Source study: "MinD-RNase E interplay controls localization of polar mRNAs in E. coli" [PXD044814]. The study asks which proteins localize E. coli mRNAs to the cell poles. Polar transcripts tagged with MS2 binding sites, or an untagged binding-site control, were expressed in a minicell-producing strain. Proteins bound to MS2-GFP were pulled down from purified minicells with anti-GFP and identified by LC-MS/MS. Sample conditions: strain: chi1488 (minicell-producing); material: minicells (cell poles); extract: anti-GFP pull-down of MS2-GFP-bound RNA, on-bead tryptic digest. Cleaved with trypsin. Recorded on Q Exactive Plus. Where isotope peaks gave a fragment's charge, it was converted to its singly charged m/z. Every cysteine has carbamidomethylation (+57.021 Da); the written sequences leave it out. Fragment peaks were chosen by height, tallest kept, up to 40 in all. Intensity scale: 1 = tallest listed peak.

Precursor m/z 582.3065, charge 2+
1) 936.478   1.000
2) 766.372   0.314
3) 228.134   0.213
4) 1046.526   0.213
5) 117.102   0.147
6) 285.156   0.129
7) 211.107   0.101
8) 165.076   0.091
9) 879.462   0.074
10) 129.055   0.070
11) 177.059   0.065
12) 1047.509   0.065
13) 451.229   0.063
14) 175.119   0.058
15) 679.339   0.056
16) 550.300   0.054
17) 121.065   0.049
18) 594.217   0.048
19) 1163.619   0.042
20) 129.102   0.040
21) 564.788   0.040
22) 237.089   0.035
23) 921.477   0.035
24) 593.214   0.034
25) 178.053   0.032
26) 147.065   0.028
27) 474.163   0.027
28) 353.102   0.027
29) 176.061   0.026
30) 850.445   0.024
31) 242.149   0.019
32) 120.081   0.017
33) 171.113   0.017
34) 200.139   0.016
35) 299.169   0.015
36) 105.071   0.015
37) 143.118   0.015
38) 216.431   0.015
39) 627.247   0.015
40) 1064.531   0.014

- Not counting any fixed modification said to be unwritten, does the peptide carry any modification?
  No.

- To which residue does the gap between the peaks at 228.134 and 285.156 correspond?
  The gap amounts to 57.022; the matching residue is glycine (G) at residue mass 57.021.

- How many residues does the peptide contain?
  10 residues in total.

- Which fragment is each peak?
  m/z 175.119: y1 +R
m/z 451.229: y3 +FE
m/z 550.300: y4 +V
m/z 679.339: y5 +E
m/z 766.372: y6 +S
m/z 879.462: y7 +L
m/z 936.478: y8 +G
m/z 1064.531: y9 +Q
m/z 228.134: b2 +VQ
m/z 285.156: b3 +G
m/z 1046.526: y9-H2O
m/z 1047.509: y9-NH3
m/z 211.107: b2-NH3
m/z 200.139: a2
m/z 143.118: internal GL-CO
m/z 171.113: internal GL
m/z 299.169: internal QGL
m/z 120.081: Imm-F

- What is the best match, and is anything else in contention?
  VQGLSEVFER
Confidence in the match: high, 99%
Alternative assignments: none close

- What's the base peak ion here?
  The peak at m/z 936.478 is y8: the last 8 residues (GLSEVFER), charge 1+.

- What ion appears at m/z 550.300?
  Ion y4 is the peak at m/z 550.300: the last 4 residues (VFER), charge 1+.

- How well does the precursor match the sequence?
  Calculated m/z 582.3064 implies an error of +0.2 ppm.